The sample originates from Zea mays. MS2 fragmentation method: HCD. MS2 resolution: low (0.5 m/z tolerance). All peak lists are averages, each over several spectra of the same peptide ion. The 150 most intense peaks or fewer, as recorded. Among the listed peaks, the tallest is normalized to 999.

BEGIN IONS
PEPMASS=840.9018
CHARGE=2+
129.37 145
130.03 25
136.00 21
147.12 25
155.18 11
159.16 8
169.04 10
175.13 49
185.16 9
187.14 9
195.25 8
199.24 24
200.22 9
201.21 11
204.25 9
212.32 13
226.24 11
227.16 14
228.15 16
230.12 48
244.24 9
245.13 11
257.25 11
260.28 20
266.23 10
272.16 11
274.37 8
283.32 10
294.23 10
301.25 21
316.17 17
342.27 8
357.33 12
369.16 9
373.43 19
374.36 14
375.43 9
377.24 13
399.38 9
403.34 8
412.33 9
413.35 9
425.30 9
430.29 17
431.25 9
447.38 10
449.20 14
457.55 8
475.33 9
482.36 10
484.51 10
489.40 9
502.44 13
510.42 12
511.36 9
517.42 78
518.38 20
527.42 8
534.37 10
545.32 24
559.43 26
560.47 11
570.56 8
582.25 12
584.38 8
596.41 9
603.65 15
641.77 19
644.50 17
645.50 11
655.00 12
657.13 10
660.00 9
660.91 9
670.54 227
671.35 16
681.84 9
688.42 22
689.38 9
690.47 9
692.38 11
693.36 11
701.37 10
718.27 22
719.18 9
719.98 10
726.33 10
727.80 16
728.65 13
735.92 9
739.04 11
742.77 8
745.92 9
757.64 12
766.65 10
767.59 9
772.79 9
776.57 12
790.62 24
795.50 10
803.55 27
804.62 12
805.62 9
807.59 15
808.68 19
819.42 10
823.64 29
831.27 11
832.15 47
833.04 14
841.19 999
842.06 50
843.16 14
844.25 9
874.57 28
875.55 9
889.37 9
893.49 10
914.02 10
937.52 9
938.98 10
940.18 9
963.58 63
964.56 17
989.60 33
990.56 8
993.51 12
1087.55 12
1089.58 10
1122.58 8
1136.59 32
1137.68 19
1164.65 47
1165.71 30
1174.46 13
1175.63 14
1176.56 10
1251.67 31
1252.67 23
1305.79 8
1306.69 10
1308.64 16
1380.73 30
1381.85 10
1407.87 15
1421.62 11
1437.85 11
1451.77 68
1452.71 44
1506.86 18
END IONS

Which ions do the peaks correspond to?
y1 (147.12), y2 (260.28), y3 (373.43), y4 (502.44), y5 (559.43), y6 (688.42), y7 (803.55), y8 (874.57), y9 (989.60), y10 (1136.59), y11 (1251.67), y12 (1380.73), y13 (1451.77), y14++ (790.62), b2 (230.12), b3 (301.25), b4 (430.29), b5 (545.32), b6 (692.38), b9 (993.51), b10 (1122.58), b12 (1308.64), b13 (1421.62), y1-H2O (129.37), y6-H2O (670.54), b2-H2O (212.32), b3-H2O (283.32), b4-H2O (412.33), b4-NH3 (413.35), b5-H2O (527.42), a5 (517.42), p-H2O++ (832.15), y5 isotope (560.47), y6-H2O isotope (671.35), y6 isotope (689.38), y7 isotope (804.62), y8 isotope (875.55), y9 isotope (990.56), y10 isotope (1137.68), y11 isotope (1252.67), y12 isotope (1381.85), y13 isotope (1452.71)

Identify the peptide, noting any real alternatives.
TKAEDFDADEGELLK
Confidence: 0.99

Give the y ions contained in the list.
y1, y2, y3, y4, y5, y6, y7, y8, y9, y10, y11, y12, y13 and y14.